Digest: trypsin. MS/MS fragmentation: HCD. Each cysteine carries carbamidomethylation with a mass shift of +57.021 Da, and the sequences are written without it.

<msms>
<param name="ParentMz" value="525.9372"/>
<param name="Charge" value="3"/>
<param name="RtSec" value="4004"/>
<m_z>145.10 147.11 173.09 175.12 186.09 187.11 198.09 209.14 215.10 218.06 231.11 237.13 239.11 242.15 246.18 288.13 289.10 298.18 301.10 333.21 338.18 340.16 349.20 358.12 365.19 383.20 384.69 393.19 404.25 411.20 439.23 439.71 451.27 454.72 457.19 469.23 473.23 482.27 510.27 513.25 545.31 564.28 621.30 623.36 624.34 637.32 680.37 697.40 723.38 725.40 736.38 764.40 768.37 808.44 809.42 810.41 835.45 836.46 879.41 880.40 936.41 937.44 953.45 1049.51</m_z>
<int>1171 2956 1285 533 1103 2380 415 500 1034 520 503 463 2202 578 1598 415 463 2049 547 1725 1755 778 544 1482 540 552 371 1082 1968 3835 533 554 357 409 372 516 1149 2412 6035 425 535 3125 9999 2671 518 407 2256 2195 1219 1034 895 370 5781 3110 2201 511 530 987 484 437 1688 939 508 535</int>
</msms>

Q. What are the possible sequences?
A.
* ATTHVLGQFGCASVK (0.99)

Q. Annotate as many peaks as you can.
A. a2 = 145.10 | y1 = 147.11 | b2 = 173.09 | int. GQ = 186.09 | int. SV = 187.11 | int. HV-28 = 209.14 | int. GC = 218.06 | int. HV = 237.13 | int. TH = 239.11 | y2 = 246.18 | int. GCA = 289.10 | y3 = 333.21 | int. THV = 338.18 | int. TTH = 340.16 | a4 = 383.20 | y7^2+ = 384.69 | b4-18 = 393.19 | y4 = 404.25 | b4 = 411.20 | int. TTHV = 439.23 | y8-18^2+ = 439.71 | int. THVL = 451.27 | a5 = 482.27 | b5 = 510.27 | y5 = 564.28 | y6 = 621.30 | b7 = 680.37 | y7 = 768.37 | b8 = 808.44 | y8-17 = 879.41 | y9-17 = 936.41 | y9 = 953.45 | y10-17 = 1049.51

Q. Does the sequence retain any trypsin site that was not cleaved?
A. None present.

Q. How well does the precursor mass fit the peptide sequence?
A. Theoretical m/z = 525.9364, thus error = +1.4 ppm.

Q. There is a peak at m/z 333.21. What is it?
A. m/z 333.21 is y3: the last 3 residues (SVK), charge 1+.

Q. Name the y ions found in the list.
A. y1, y2, y3, y4, y5, y6, y7 and y9.